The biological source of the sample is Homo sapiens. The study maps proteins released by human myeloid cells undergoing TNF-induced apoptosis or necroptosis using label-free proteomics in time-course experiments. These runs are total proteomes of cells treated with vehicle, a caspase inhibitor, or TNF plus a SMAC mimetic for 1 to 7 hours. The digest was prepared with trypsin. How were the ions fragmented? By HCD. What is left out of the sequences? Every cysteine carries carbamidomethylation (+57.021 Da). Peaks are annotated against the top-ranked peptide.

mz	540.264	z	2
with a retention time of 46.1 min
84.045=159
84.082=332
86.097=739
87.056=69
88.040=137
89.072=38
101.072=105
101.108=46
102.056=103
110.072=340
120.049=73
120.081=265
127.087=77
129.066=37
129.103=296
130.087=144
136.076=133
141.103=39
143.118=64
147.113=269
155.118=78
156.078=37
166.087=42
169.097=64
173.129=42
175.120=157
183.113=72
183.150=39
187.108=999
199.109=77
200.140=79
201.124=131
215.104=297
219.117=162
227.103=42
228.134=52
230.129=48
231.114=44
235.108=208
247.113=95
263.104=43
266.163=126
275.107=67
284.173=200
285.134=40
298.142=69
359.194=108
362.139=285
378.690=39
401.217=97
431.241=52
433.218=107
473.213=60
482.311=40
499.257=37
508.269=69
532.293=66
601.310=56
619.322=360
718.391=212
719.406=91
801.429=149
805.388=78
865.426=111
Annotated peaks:
147.113	y1+ +K
284.173	y2+ +H
431.241	y3+ +F
532.293	y4+ +T
619.322	y5+ +S
718.391	y6+ +V
865.426	y7+ +M(ox)
433.218	y7++
215.104	b2+ +DV
362.139	b3+ +M(ox)
129.103	y1-H2O+
130.087	y1-NH3+
266.163	y2-H2O+
601.310	y5-H2O+
801.429	y7-CH4SO+
401.217	y7-CH4SO++
298.142	b3-CH4SO+
88.040	a1+
187.108	a2+
508.269	parent-CH4SO++
219.117	VM(ox)-CO internal
247.113	VM(ox) internal
285.134	FH internal
473.213	STFH internal
84.082	immonium K-NH3
101.108	immonium K
110.072	immonium H
120.081	immonium F
Proposed peptides: {"DVM(ox)VSTFHK": 0.99}
Molecular formula: C47H74N12O15S
Intensity explained: 62%
Precursor neutral mass: 1078.513 Da
Specificity: one end was not made by the enzyme